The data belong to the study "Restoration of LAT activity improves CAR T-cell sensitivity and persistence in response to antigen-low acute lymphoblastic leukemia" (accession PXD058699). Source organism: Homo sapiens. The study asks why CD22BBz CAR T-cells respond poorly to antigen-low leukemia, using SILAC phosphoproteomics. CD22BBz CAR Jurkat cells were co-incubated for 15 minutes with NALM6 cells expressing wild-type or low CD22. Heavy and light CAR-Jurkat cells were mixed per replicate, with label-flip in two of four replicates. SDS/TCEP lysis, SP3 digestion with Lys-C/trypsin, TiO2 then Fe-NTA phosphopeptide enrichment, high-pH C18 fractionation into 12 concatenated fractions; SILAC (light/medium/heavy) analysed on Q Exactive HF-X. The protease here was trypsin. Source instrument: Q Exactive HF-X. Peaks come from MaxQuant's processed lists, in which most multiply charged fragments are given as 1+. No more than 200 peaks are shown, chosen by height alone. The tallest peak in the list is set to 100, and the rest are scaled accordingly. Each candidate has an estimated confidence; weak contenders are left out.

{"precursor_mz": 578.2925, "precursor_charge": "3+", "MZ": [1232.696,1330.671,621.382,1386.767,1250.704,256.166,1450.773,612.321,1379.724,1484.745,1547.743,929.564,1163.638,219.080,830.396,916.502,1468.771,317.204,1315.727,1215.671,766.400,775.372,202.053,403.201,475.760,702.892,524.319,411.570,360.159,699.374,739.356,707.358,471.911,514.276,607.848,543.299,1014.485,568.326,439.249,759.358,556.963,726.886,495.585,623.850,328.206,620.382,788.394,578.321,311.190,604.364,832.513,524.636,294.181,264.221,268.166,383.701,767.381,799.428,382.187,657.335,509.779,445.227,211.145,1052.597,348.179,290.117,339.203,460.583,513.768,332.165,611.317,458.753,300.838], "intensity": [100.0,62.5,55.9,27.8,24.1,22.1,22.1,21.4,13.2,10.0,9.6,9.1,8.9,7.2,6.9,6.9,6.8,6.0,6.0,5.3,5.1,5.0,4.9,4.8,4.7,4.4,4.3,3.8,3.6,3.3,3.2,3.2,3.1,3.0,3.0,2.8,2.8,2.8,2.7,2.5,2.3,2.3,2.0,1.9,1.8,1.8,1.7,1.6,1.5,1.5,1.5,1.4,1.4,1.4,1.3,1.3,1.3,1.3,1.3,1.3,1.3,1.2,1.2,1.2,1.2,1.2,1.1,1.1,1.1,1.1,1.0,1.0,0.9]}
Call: ALAM[+15.9949]PGR[+6.0201]PES[+79.9663]PPVFR[+6.0201] (prob. 99%)
PTMs: oxidation on M4, a heavy SILAC label on R7, phosphorylation on S10 and a heavy SILAC label on R15; Elemental formula: C61[13C]12H118N21O23PS; Matched intensity: 63%; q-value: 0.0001; Organism: Homo sapiens; Precursor neutral mass: 1731.856 Da; Order taken from the database: A1-A3, P5-R7, P8-E9, P12-V13, F14-R15
Peak labels: 219.08 = internal AM[+15.9949], 256.17 = b3, 294.18 = internal PPV, 311.19 = y5^2+, 317.20 = internal PGR[+6.0201], 328.21 = y2, 332.17 = internal LAM[+15.9949], 339.20 = b4-CH4SO, 403.20 = b4, 458.75 = y8-H3PO4^2+, 524.32 = y4, 543.30 = internal PGR[+6.0201]PE, 556.96 = parent-CH4SO^3+, 568.33 = y10-H3PO4^2+, 604.36 = y5-NH3, 621.38 = y5, 657.34 = y11-NH3^2+, 707.36 = y12-CH4SO^2+, 739.36 = y12^2+, 788.39 = y6, 799.43 = b8-NH3, 916.50 = y8-H3PO4, 1014.49 = y8, 1232.70 = y11-H3PO4, 1330.67 = y11, 1379.72 = y12-H3PO4, 1450.77 = y13-H3PO4, 1484.75 = y13-CH4SO